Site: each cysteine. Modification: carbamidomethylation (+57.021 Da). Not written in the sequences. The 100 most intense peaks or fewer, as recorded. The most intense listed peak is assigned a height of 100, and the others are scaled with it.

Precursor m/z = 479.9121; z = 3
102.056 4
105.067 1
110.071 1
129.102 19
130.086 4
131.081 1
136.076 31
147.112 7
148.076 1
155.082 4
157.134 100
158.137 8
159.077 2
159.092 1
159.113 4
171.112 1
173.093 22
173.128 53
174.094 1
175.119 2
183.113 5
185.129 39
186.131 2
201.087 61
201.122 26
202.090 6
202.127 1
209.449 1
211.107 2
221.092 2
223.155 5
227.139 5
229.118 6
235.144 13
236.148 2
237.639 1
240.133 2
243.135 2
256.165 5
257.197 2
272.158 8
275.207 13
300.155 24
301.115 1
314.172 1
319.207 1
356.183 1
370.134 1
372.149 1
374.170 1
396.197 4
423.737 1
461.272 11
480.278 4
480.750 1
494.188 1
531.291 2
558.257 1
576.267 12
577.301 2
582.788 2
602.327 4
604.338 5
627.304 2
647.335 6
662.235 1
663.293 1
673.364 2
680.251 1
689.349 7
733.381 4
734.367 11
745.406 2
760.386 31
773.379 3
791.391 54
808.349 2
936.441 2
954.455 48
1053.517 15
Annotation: 102.056 immonium E, 129.102 y(1)-18, 130.086 y(1)-17, 131.081 internal-SA-28, 136.076 immonium Y, 147.112 y(1), 157.134 a(2), 158.137 a(2) 13C, 159.077 internal-SA, 173.093 internal-AE-28, 174.094 internal-AE-28 13C, 185.129 b(2), 186.131 b(2) 13C, 201.087 internal-AE, 201.122 internal-EV-28, 202.090 internal-AE 13C, 202.127 internal-EV-28 13C, 211.107 internal-EV-18, 221.092 internal-YG, 229.118 internal-EV, 256.165 b(3), 257.197 y(2)-18, 275.207 y(2), 300.155 internal-AEV, 314.172 internal-LAE, 396.197 y(8)(2+), 461.272 y(4), 582.788 y(11)-18(2+), 627.304 y(12)(2+), 647.335 b(6), 734.367 y(7), 773.379 b(8)-18, 791.391 b(8), 936.441 y(9)-18, 954.455 y(9), 1053.517 y(10)
ID: ALAEVYGSADGEKK
Certainty: 0.99
Not ruled out: n/a
PTMs: none
Chemical formula: C62H100N16O23
Mass error: -0.2 ppm
Share of listed intensity explained: 73%
Backbone bonds with an ion: 10 of 13
Source protein: Catalase-peroxidase (katG, A0A2J8CR15)
Residues: 717-730
Taxon: Verticillium dahliae

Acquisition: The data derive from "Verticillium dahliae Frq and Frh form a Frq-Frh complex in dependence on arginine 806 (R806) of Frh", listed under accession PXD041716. Sample origin: Verticillium dahliae JR2. Recorded for this sample: strain: JR2; material: mycelium; medium: simulated xylem medium; time: 2 days; extract: GFP pull-down eluate. Protein digestion was performed with trypsin. Source instrument: Q Exactive HF. Processing: isotope clusters collapsed and converted to charge 1; other peaks left as measured.